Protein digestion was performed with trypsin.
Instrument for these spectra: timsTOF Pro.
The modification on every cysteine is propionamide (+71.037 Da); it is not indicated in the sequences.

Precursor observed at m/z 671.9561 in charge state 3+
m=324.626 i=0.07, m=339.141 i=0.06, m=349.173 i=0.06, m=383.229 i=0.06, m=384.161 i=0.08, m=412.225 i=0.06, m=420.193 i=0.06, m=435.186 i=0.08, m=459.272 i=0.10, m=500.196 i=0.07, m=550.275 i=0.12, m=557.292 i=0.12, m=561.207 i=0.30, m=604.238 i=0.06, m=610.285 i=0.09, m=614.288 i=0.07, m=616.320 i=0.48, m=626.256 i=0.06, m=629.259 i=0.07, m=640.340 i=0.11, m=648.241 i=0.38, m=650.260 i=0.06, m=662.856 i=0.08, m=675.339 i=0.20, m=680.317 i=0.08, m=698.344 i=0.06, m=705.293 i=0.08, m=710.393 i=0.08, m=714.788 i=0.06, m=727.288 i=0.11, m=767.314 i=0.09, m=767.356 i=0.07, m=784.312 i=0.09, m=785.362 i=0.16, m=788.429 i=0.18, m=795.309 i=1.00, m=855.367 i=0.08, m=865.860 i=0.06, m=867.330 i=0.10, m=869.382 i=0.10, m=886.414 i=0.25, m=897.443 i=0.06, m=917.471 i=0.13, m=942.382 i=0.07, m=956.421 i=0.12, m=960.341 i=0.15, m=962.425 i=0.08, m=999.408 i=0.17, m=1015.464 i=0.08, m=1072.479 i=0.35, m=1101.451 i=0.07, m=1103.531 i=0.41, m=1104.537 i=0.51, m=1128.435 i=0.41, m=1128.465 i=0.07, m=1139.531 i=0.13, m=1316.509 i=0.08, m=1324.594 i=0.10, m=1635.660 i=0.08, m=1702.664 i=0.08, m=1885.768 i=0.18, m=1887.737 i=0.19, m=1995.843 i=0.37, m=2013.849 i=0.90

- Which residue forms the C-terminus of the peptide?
  It is lysine (K).

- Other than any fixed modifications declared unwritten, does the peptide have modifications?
  No reportable modification.

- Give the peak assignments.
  [(698.344, "y_5"), (785.362, "y_6"), (886.414, "y_7"), (1015.464, "y_8"), (1072.479, "y_9"), (610.285, "y_10^2+"), (561.207, "b_4"), (648.241, "b_5"), (324.626, "b_5^2+"), (795.309, "b_6"), (942.382, "b_7"), (999.408, "b_8"), (500.196, "b_8^2+"), (1128.435, "b_9"), (1316.509, "b_11"), (727.288, "b_12^2+"), (784.312, "b_13^2+"), (865.860, "b_14^2+"), (767.356, "y_6-H2O"), (869.382, "y_7-NH3"), (650.260, "b_11-NH3^2+"), (767.314, "a_6"), (2013.849, "precursor"), (339.141, "internal SHN"), (435.186, "internal FGET")]

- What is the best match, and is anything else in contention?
  CRDDSFFGETSHNYHK (confidence 0.99)

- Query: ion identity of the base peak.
  m/z 795.309 is identified as b_6, representing the first 6 residues (CRDDSF), charge 1+.

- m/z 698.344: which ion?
  The peak at m/z 698.344 is the ion y_5, which here means the last 5 residues (HNYHK), charge 1+.

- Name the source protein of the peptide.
  Matrin-3 (MATR3, P43243), residues 230 to 245.